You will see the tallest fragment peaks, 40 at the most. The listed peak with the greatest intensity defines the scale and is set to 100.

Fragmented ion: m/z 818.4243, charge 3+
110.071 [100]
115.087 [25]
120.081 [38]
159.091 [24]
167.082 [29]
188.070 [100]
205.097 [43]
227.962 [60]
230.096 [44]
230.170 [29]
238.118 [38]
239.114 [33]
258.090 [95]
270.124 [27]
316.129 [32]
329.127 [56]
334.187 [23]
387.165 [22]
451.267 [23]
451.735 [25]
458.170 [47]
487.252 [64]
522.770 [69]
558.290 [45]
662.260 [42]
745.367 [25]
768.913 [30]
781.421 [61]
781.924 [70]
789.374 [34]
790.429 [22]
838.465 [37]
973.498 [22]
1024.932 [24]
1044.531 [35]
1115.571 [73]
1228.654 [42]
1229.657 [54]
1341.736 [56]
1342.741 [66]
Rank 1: [+229.1629]-GPASSC[+57.0215]LAAAILHTLVPC[+57.0215]AEW (high)
Modified residues: a TMT 6/10/11-plex tag on the N-terminus, carbamidomethylation on C6 and carbamidomethylation on C18 | Formula: C106[13C]4H174N27[15N]O31S2 | Calculated mass: 2452.2446 Da | Bond coverage: 9 of 20 | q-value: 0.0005 | From protein: Cytosol aminopeptidase (loopin-1, Q7K2S9) | Protein positions: 462-482 | Termini: one end was not made by the enzyme
Labelled peaks: Imm-H = 110.07 | Imm-W = 159.09 | y1 = 205.10 | intact tag = 230.17 | y2-H2O = 316.13 | int. PC[+57.0215]A = 329.13 | y3-H2O = 387.17 | int. HTLV = 451.27 | int. PC[+57.0215]AE = 458.17 | y5 = 662.26 | b14-H2O++ = 781.42 | b14-H2O++ isotope = 781.92 | b6 = 789.37 | b14++ = 790.43 | b8 = 973.50 | b9 = 1044.53 | b10 = 1115.57 | b11 = 1228.65 | b11 isotope = 1229.66 | b12 = 1341.74 | b12 isotope = 1342.74

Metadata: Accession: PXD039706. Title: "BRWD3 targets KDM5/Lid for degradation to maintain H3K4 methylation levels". Sample organism: Drosophila melanogaster. Sample details: material: embryos; time: 18-24 h after egg laying; extract: anti-HA immunoprecipitation; mixed conditions: BRWD3-HA IP and Oregon-R control IP, 3 replicates each. Enzyme: trypsin. The spectra come from Orbitrap Fusion, and fragmentation was by HCD.